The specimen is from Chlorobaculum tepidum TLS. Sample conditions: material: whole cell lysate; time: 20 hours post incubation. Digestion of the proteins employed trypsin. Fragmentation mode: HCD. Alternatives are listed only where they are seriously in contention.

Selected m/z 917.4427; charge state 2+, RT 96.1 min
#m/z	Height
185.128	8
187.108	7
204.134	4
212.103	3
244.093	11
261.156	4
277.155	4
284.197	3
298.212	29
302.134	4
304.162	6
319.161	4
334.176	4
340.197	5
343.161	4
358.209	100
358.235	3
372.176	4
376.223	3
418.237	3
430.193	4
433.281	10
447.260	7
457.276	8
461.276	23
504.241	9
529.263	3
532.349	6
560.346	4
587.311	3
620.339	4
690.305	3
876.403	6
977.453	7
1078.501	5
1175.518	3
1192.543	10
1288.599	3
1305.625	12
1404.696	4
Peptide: SVDQVLNTTSVADAEER, 99%
PTMs: none | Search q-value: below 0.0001 | Source protein: UvrABC system protein B (uvrB, Q8KC79) | Location: 598-614 | Precursor neutral mass: 1832.871 Da | Order taken from the database: S1-V2, S10-V11, A12-D13, A14-E15, E16-R17
Assignments:
y12	1305.625
y11	1192.543
y4	504.241
b2	187.108
y9	977.453
y2	304.162
y8	876.403
y10	1078.501
b3	302.134
b4	430.193
internal VDQ	343.161
y13	1404.696
y11-NH3	1175.518
b5	529.263
y12-NH3	1288.599
y6	690.305